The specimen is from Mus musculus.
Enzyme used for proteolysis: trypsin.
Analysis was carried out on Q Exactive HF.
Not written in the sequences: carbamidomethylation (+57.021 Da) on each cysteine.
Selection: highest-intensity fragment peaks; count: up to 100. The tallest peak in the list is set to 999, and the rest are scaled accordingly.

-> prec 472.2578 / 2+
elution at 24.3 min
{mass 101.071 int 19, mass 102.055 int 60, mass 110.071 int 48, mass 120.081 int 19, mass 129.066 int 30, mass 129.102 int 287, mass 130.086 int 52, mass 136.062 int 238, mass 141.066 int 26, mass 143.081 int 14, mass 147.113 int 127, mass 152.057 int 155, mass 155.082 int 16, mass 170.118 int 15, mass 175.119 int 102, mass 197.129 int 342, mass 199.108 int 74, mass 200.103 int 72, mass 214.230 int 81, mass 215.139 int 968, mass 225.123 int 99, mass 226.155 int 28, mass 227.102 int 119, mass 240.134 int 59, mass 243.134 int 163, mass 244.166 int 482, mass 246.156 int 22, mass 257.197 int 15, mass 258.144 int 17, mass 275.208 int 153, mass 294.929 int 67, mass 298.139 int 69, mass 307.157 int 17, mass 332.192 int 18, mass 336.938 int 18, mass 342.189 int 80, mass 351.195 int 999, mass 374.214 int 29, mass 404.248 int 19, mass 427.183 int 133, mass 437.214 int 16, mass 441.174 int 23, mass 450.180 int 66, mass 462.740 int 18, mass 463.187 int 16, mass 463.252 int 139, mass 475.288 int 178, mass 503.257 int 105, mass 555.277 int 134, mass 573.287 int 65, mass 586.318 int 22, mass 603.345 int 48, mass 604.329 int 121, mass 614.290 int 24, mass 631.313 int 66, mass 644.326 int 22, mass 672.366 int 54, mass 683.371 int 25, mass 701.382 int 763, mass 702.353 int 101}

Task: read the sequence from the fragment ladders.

Charge 2+ and m/z 472.2578 put the neutral mass of the precursor at 942.501 Da.

The y series is read from the C-terminus and starts from water plus a proton (19.018):
y1 147.113: +128.095 = K
y2 275.208: +128.095 = K
y3 404.248: +129.040 = E
y4 475.288: +71.040 = A
y5 604.329: +129.041 = E
y6 701.382: +97.053 = P
The gap from the last y ion to the whole peptide (MH+) is 242.13, which corresponds to a gap that fits E + L/I, or K + N (order open)

These singly charged ions give only part of the sequence: (242.13 Da)PEAEKK.

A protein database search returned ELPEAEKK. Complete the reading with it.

- EL: calculated 242.127, observed 242.13
Whole peptide: calculated 942.502 Da, measured 942.501.

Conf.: 99%
Annotation:
y6 2+ 351.20
a2 215.14
y6 701.38
y1-H2O 129.10
y4 475.29
b2 243.13
y2 275.21
p-H2O 2+ 463.25
int(PEAEK) 555.28
int(PEAE) 427.18
y1 147.11
y5 604.33
int(PE) 227.10
b2-H2O 225.12
y6-H2O 2+ 342.19
int(PE-CO) 199.11
int(PEA) 298.14
a1 102.06
int(EK-H2O) 240.13
y1-NH3 130.09
y6-H2O 683.37
y5-H2O 586.32
y3 404.25
int(EK) 258.14
y2-H2O 257.20